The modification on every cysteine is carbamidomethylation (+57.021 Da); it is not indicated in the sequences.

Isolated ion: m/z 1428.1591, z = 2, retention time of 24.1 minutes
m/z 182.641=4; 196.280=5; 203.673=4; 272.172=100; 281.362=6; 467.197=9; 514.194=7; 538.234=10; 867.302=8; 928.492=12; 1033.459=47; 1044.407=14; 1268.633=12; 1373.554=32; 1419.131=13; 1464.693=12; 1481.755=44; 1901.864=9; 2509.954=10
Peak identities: b4 at 467.197 | b5 at 538.234 | y8 at 928.492 | b9 at 1044.407 | y11 at 1268.633 | b12 at 1373.554 | precursor-NH3^2 at 1419.131 | y13 at 1481.755
Proposed sequence: NNTHAFDEDTLN(deam)GRPNEPENTSRPK via the M+1 peak - 90%
Modified residues: deamidation on N12 | Calculated monoisotopic mass: 2853.2914 Da | Explained intensity: 41% | Backbone bonds with an ion: 6 of 24

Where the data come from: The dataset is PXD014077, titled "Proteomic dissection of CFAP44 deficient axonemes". Organism(s): Leishmania mexicana MHOM/GT/2001/U1103. Recorded for this sample: strain: MHOM/GT/2001/U1103 Cas9 T7; material: flagellar skeletons (axonemes) of promastigotes; genotype: parental (Cas9 T7); extract: detergent- and salt-insoluble flagellar skeleton fraction. The proteins were cleaved with trypsin. Which instrument and fragmentation? Q Exactive and HCD.